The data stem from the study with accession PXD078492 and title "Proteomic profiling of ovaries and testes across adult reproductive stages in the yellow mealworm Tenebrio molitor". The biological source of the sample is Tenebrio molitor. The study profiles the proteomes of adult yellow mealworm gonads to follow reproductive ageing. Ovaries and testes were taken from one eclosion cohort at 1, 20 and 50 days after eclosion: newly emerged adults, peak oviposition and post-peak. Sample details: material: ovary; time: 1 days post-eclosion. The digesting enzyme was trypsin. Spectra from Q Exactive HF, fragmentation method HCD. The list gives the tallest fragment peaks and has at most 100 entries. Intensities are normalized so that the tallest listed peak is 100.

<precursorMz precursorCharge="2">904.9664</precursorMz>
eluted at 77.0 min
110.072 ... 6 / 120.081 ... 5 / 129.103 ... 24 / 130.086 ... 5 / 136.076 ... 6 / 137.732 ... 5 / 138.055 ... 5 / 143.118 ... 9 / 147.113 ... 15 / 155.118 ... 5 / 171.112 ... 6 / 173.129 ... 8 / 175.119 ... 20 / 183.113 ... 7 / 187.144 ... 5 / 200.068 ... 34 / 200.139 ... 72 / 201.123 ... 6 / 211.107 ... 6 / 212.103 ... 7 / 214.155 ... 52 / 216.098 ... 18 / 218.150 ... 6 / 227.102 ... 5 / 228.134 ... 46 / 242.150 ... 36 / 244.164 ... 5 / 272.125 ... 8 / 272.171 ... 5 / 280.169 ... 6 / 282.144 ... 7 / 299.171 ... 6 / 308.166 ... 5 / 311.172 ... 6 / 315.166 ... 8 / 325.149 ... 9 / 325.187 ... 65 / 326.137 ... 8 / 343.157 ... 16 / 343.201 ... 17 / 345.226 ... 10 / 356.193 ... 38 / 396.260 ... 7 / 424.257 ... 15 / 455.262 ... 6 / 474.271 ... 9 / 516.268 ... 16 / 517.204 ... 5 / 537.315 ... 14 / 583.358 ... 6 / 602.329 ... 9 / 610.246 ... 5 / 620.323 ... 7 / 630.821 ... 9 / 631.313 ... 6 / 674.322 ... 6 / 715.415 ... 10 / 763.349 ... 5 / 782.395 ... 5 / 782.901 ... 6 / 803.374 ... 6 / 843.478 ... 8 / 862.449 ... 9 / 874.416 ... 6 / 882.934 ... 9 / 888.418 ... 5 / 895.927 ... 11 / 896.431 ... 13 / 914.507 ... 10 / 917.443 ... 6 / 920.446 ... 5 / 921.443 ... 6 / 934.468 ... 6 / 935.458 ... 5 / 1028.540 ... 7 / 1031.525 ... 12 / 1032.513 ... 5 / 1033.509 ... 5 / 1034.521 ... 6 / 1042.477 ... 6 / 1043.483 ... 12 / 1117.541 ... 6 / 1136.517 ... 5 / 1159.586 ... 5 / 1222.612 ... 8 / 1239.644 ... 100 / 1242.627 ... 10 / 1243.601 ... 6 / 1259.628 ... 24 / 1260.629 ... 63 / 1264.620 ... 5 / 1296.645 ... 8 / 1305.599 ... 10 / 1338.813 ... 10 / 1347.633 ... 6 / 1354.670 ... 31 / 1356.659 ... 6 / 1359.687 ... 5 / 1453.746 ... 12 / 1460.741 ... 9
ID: [+57.0215]-GLQVDPNNAQLQEGLR
Assignment confidence: 0.75
Precursor neutral mass: 1807.918 Da
Explained peaks: 175.119 is y1; 345.226 is y3; 474.271 is y4; 602.329 is y5; 715.415 is y6; 843.478 is y7; 914.507 is y8; 1028.540 is y9; 1239.644 is y11; 620.323 is y11++; 1354.670 is y12; 1453.746 is y13; 228.134 is b2; 356.193 is b3; 455.262 is b4; 1222.612 is y11-NH3; 782.395 is y14-H2O++; 782.901 is y14-NH3++; 200.139 is a2